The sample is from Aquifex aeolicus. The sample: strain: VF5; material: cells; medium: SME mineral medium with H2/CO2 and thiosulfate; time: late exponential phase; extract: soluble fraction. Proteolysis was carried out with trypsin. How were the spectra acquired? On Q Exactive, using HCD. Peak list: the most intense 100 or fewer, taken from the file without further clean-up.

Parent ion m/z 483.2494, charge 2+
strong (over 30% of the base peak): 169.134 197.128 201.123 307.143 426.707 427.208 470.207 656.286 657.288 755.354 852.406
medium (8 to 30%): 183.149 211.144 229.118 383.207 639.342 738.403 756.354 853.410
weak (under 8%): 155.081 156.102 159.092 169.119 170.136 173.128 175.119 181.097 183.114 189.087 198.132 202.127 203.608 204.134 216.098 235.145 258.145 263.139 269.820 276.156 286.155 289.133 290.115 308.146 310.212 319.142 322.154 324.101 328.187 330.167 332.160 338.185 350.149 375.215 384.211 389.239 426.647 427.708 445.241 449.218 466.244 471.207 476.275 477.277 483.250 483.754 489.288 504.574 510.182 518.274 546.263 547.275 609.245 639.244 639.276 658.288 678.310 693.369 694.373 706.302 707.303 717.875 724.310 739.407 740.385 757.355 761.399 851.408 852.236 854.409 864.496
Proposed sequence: IPVWYC(+57.02)K
P(correct): 99%
Could also be: none
Mods: carbamidomethylation on C6; Formula: C47H68N10O10S; Precursor mass error: +0.2 ppm; Cleavages seen: 5 of 6; Protein match: Valine--tRNA ligase (valS, O67411); Taxon: Aquifex aeolicus; Neutral mass: 964.484 Da; Residues the ladder does not order: C6-K7
Identified fragments: y2 = 307.14, y3 = 470.21, y4 = 656.29, y5 = 755.35, y6 = 852.41, y6++ = 426.71, b2 = 211.14, b3 = 310.21, y2-H2O = 289.13, y2-NH3 = 290.12, a2 = 183.15, precursor++ = 483.25, internal-PV-CO = 169.13, internal-PV = 197.13, internal-VW = 286.16, internal-WY-CO = 322.15, internal-YC(+57.02) = 324.10, internal-WY = 350.15, internal-PVW = 383.21, internal-VWY = 449.22, internal-WYC(+57.02) = 510.18, internal-VWYC(+57.02) = 609.25, internal-PVWYC(+57.02) = 706.30, imm. W = 159.09, internal-PV-CO 13C = 170.14, internal-PV 13C = 198.13, y2 13C = 308.15, internal-PVW 13C = 384.21, y6++ 13C = 427.21, y6++ 13C2 = 427.71, y3 13C = 471.21, precursor++ 13C = 483.75, y4 13C = 657.29, y4 13C2 = 658.29, internal-PVWYC(+57.02) 13C = 707.30, y5 13C = 756.35, y5 13C2 = 757.36, y6 13C = 853.41, y6 13C2 = 854.41